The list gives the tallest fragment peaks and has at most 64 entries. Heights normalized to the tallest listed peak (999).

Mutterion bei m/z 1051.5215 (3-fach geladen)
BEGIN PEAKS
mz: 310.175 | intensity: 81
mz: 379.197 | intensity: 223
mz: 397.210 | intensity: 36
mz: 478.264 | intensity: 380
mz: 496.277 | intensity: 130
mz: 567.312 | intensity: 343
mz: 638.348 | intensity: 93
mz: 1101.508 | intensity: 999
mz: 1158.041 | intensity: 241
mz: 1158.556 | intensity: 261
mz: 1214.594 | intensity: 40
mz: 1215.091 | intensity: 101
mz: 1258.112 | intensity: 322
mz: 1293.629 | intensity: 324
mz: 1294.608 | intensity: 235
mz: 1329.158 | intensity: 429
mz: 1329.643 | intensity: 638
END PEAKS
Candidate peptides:
1. [-17.0265]-QVVSVAASLIPFLEHDDANRALMGSNMQR (fairly high)
Backbone bonds with an ion: 8 of 28; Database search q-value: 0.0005; Organism: Pseudomonas putida; Order not shown by the fragments: Q1-V3, P11-R29
Peak annotations: y19^2+ 1101.508, y20^2+ 1158.041, y21^2+ 1214.594, y22^2+ 1258.112, y23^2+ 1293.629, y24^2+ 1329.158, b3 310.175, b4 397.210, b5 496.277, b6 567.312, b7 638.348, b4-18 379.197, b5-18 478.264, y21^2+ isotope 1215.091

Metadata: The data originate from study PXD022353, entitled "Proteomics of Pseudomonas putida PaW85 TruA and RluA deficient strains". The sample material stems from Pseudomonas putida KT2440. Proteins were proteolysed with trypsin. The instrument in this experiment was LTQ Orbitrap XL.